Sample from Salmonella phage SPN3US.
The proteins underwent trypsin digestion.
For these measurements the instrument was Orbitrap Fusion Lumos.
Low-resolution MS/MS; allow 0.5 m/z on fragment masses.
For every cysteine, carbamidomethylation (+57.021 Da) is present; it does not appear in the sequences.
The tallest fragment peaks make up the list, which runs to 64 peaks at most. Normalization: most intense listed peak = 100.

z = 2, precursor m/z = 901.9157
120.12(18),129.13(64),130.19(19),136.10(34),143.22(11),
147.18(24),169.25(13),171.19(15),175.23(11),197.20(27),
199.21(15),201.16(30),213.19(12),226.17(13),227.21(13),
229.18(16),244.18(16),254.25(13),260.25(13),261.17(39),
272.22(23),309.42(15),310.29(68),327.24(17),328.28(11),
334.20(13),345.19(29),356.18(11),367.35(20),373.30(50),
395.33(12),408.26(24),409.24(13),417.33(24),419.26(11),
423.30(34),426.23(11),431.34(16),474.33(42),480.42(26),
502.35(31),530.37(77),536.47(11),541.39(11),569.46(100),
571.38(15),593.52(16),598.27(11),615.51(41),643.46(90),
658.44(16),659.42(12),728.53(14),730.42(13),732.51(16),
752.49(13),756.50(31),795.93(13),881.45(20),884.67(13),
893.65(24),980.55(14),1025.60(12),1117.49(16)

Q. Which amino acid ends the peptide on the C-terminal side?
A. K = lysine.

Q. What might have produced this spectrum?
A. KSEPMLNDTESYFNK, probability 0.99

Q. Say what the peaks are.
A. 120.12 immonium F, 129.13 y1-H2O, 136.10 immonium Y, 147.18 y1, 199.21 b2-NH3, 244.18 y2-NH3, 261.17 y2, 327.24 b3-H2O, 345.19 b3, 408.26 y3, 502.35 y8++, 571.38 y4, 658.44 y5, 1117.49 y9

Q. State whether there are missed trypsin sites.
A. 1 skipped, after K1.